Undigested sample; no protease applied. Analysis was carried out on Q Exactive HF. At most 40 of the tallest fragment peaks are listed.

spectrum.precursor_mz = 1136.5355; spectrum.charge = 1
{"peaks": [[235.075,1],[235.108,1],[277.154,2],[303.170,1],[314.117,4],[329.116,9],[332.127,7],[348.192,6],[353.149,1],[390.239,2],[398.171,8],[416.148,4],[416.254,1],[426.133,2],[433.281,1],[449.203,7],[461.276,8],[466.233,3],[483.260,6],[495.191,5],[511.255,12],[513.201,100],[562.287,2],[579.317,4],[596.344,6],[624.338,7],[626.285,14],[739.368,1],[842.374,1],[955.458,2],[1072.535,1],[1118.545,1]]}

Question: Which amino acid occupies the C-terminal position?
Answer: Tyrosine (Y).

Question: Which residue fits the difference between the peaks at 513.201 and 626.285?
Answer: That is a gap of 113.084, so it matches leucine or isoleucine (L/I) (residue mass 113.084).

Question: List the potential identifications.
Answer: YAYLLPSM[Oxidation]Y
Confidence in the match: 0.99

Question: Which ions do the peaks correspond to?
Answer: y2 at 329.116 | y3 at 416.148 | y4 at 513.201 | y5 at 626.285 | y6 at 739.368 | b2 at 235.108 | b3 at 398.171 | b4 at 511.255 | b5 at 624.338 | b8 at 955.458 | y4-64 at 449.203 | y4-18 at 495.191 | y5-64 at 562.287 | a4 at 483.260 | a5 at 596.344 | parent-64 at 1072.535 | int(SM[Oxidation]) at 235.075 | int(YL) at 277.154 | int(PSM[Oxidation]-18) at 314.117 | int(PSM[Oxidation]) at 332.127 | int(AYL) at 348.192 | int(YLL) at 390.239 | int(AYLL) at 461.276

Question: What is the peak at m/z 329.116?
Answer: That peak, m/z 329.116, is y2: the last 2 residues (MY), charge 1+.

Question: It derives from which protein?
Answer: Probable ATP-dependent RNA helicase DDX60 (DDX60, Q8IY21, Homo sapiens), residues 186 to 194.

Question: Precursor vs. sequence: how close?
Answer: Calculation gives m/z 1136.5333, hence an error of +2.0 ppm.

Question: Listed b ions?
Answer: b2, b3, b4, b5 and b8.